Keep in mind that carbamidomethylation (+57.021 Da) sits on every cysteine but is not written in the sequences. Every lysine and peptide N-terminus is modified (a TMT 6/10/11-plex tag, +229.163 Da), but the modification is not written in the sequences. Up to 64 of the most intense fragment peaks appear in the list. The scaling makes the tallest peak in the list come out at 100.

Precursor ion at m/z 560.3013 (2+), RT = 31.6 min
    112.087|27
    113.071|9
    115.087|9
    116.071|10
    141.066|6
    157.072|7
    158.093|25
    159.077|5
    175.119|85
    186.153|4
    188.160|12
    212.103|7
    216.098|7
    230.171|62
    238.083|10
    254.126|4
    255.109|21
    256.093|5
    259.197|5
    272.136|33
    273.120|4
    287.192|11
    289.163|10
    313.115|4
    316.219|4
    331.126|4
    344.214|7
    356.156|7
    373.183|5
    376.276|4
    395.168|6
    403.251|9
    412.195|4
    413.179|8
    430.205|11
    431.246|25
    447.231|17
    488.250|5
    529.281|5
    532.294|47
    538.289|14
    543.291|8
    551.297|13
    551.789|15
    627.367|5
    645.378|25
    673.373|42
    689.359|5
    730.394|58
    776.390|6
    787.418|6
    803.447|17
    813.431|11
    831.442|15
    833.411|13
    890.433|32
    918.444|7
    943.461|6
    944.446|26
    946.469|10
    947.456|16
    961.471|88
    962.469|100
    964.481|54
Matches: {"GGSEIGTNR": "99%"}
Formula: C42[13C]4H79N14[15N]O17; Calculated monoisotopic mass: 1118.5883 Da; Intensity explained: 51%; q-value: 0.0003; Order not fixed by the main ion series: E4-I5
Peak annotations:
mz,ion
175.119,y1
230.171,cleaved tag
730.394,b6
673.373,b5
272.136,y2-17
112.087,Imm-R-17
645.378,a5
431.246,b3
158.093,y1-17
255.109,GTN-18 internal
447.231,y4
803.447,a7
551.789,p-17(2+)
831.442,b7
833.411,y8
551.297,p-18(2+)
430.205,y4-17
813.431,b7-18
287.192,b1
289.163,y2
403.251,a3
543.291,y5-17
344.214,b2
776.390,y7
259.197,a1
689.359,y6
373.183,y3-17
316.219,a2
273.120,GTN internal

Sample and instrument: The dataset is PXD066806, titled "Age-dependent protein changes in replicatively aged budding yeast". Sample origin: Saccharomyces cerevisiae. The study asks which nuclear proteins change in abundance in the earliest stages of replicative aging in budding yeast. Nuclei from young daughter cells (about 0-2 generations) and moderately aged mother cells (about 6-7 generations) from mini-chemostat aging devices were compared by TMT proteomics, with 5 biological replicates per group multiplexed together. Recorded for this sample: strain: BY4743 (diploid); material: isolated nuclei. Digestion of the proteins employed trypsin. The experiment used Q Exactive as its mass spectrometer.